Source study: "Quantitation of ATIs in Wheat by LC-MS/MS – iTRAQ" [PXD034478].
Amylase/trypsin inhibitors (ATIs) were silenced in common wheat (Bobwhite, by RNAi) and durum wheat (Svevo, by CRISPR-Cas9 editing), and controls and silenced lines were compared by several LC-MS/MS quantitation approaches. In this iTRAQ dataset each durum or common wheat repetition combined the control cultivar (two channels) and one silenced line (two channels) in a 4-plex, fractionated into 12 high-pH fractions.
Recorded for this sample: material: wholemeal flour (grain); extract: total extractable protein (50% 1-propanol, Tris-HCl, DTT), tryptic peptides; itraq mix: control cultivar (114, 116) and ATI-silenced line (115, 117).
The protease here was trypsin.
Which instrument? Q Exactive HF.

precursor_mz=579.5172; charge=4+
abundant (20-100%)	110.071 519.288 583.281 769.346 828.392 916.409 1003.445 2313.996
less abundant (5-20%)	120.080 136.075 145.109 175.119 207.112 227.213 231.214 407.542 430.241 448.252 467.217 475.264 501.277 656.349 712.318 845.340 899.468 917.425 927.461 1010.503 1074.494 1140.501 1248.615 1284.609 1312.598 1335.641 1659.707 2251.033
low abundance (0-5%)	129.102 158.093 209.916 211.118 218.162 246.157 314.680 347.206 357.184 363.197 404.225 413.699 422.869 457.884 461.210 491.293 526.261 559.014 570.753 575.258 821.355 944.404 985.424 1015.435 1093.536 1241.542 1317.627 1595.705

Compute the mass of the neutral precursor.
2314.040 Da, the result of (m/z minus 1.00728) times 4.

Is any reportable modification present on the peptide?
Yes, this peptide has an iTRAQ 4-plex tag on the N-terminus and oxidation on M9.

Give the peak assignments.
175.119 [y1]; 363.197 [y3]; 526.261 [y4]; 583.281 [y5]; 712.318 [y6]; 769.346 [y7]; 916.409 [y8]; 1003.445 [y9]; 1140.501 [y10]; 570.753 [y10^2]; 1241.542 [y11]; 1659.707 [y15]; 246.157 [b1]; 347.206 [b2]; 448.252 [b3]; 519.288 [b4]; 656.349 [b5]; 357.184 [b6^2]; 828.392 [b7]; 927.461 [b8]; 1074.494 [b9]; 1312.598 [b11]; 467.217 [b12^3]; 158.093 [y1-17]; 985.424 [y9-18]; 1595.705 [y15-64]; 821.355 [y15-18^2]; 430.241 [b3-18]; 501.277 [b4-18]; 1010.503 [b9-64]; 1335.641 [b12-64]; 218.162 [a1]; 491.293 [a4]; 899.468 [a8]; 1284.609 [a11]; 575.258 [prec-17^4]; 110.071 [Imm-H]; 120.080 [Imm-F]; 136.075 [Imm-Y]; 145.109 [cleaved tag]

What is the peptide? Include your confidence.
{"[iTRAQ4plex]-TTTAHGDVM[Oxidation]THSFGEGYSTR": "99%"}

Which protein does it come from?
Late embryogenesis abundant protein (TRITD_4Av1G189560, A0A9R0SH31, Triticum turgidum), residues 92 to 111; it is shared, with other genes numbering 2.

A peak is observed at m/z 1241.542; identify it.
m/z 1241.542 is labelled y11, which refers to the last 11 residues (THSFGEGYSTR), charge 1+.